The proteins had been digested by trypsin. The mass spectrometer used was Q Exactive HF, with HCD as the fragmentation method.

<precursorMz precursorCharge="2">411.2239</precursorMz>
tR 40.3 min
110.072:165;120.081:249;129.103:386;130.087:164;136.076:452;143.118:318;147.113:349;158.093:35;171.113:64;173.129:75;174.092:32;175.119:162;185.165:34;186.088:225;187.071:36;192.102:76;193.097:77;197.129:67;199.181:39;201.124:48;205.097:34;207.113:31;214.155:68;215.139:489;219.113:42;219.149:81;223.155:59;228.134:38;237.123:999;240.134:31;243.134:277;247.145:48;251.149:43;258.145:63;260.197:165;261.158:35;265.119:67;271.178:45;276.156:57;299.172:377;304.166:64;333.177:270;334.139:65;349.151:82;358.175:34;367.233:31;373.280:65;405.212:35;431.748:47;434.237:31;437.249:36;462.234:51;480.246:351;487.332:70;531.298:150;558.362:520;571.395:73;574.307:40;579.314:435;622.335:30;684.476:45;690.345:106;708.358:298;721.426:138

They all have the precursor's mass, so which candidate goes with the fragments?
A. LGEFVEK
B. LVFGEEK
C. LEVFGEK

Answer: C
Counting the matched b and y ions gives 4 for A, 3 for B and 7 for C.

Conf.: firm, 99%
Peak labels: 215.14 a2, 579.31 y5, 129.10 y1-H2O, 480.25 y4, 147.11 y1, 708.36 y6, 243.13 b2, 333.18 y3, 120.08 imm. F, 130.09 y1-NH3, 690.35 y6-H2O, 334.14 int(FGE), 304.17 int(VFG), 258.15 y2-H2O, 276.16 y2, 462.23 y4-H2O